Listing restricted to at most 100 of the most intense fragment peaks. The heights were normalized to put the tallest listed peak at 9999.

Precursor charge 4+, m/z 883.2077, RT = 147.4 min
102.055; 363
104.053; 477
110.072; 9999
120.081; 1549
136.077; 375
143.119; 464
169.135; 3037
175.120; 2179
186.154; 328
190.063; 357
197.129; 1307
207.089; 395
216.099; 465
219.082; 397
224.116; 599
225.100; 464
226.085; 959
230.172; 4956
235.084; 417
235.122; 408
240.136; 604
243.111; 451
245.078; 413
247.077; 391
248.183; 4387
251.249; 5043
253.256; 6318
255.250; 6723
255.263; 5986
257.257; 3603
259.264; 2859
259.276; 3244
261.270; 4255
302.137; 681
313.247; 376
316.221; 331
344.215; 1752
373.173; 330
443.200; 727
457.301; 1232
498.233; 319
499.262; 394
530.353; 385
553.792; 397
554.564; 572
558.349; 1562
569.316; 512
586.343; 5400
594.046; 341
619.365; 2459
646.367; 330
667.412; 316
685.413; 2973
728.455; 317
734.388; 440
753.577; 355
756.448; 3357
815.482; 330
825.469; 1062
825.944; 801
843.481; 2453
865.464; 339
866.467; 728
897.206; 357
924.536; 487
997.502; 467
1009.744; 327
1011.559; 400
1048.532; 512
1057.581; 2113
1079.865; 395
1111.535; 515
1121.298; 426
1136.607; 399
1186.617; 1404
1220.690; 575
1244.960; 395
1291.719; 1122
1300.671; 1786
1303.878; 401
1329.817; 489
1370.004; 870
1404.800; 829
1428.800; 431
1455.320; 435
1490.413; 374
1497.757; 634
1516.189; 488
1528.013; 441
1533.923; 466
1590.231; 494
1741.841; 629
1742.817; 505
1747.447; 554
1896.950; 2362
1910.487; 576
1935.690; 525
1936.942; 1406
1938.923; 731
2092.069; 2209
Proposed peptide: (+229.16)-NLEVASVDENHPVMDMDLAEK(+229.16)DMTLVR
Estimated confidence: almost certain, 99%
Mass error: +9.9 ppm
Bond coverage: 17 of 26
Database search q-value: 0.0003
Taxon: Mytilus galloprovincialis
Stretches of unproven order: V7-D8, H11-V13, M14-D15, M16-D17, E20-K21, M23-V26
Assignments:
- 102.06: imm. E
- 104.05: imm. M
- 110.07: imm. H
- 175.12: y1+
- 230.17: tag ion
- 302.14: internal SVD
- 316.22: a1+
- 344.22: b1+
- 373.17: internal ASVD
- 443.20: internal PVMD
- 457.30: b2+
- 558.35: a3+
- 569.32: b3-NH3+
- 586.34: b3+
- 619.37: y5+
- 646.37: y9++
- 685.41: b4+
- 728.46: a5+
- 734.39: y6+
- 756.45: b5+
- 815.48: a6+
- 825.47: b6-H2O+
- 825.94: y12++
- 843.48: b6+
- 924.54: b7-H2O+
- 1057.58: b8+
- 1111.54: b18-NH3++
- 1186.62: b9+
- 1220.69: y8+
- 1291.72: y9+
- 1300.67: b10+
- 1404.80: y10+
- 1896.95: y14+

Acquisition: This sample is of Mytilus galloprovincialis origin. Sample details: material: oocytes; multiplexed conditions: seawater control, DMSO 1.5 M, ethylene glycol 1.5 M, each cryoprotectant with flash freezing or monitored slow freezing; fraction: 8. The proteins were cleaved with trypsin. Spectra were acquired on LTQ Orbitrap Elite.